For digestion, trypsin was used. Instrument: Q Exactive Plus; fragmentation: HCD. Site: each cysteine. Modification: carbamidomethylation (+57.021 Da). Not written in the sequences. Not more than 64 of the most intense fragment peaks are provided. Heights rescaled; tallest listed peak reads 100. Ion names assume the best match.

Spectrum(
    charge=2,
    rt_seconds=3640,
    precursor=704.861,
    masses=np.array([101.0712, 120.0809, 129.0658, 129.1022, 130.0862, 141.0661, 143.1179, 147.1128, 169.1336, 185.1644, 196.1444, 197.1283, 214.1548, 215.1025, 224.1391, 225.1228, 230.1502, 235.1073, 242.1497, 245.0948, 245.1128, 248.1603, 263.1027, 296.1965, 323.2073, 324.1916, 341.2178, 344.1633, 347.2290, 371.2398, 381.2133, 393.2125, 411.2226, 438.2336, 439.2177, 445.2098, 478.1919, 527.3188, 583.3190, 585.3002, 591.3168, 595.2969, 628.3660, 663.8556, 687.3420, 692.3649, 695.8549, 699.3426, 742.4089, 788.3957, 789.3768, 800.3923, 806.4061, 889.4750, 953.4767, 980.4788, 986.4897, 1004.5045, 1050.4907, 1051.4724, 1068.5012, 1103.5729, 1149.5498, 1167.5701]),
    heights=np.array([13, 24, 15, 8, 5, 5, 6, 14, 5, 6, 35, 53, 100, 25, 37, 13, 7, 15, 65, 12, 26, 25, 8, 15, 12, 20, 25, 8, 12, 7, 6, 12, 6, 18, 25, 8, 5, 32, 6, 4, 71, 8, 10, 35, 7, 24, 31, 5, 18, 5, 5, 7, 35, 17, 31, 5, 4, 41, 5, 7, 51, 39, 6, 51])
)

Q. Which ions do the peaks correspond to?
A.
147.1128 → y1+ +K
248.1603 → y2+ +T
347.2290 → y3+ +V
591.3168 → y5+ +PM[Oxidation]
692.3649 → y6+ +T
806.4061 → y7+ +N
953.4767 → y8+ +F
1068.5012 → y9+ +D
1167.5701 → y10+ +V
242.1497 → b2+ +QL
341.2178 → b3+ +V
129.1022 → y1-H2O+
130.0862 → y1-NH3+
230.1502 → y2-H2O+
527.3188 → y5-CH4SO+
628.3660 → y6-CH4SO+
742.4089 → y7-CH4SO+
788.3957 → y7-H2O+
789.3768 → y7-NH3+
889.4750 → y8-CH4SO+
1004.5045 → y9-CH4SO+
1050.4907 → y9-H2O+
1051.4724 → y9-NH3+
1103.5729 → y10-CH4SO+
1149.5498 → y10-H2O+
224.1391 → b2-H2O+
225.1228 → b2-NH3+
323.2073 → b3-H2O+
324.1916 → b3-NH3+
438.2336 → b4-H2O+
439.2177 → b4-NH3+
585.3002 → b5-H2O+
699.3426 → b6-H2O+
800.3923 → b7-H2O+
101.0712 → a1+
214.1548 → a2+
695.8549 → prec-H2O++
215.1025 → internal-VD
235.1073 → internal-DF-CO
245.0948 → internal-PM[Oxidation]
263.1027 → internal-DF
344.1633 → internal-PM[Oxidation]V
445.2098 → internal-TPM[Oxidation]V
478.1919 → internal-DFNT
120.0809 → Imm-F

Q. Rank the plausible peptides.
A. QLVDFNTPM[Oxidation]VTK (95%)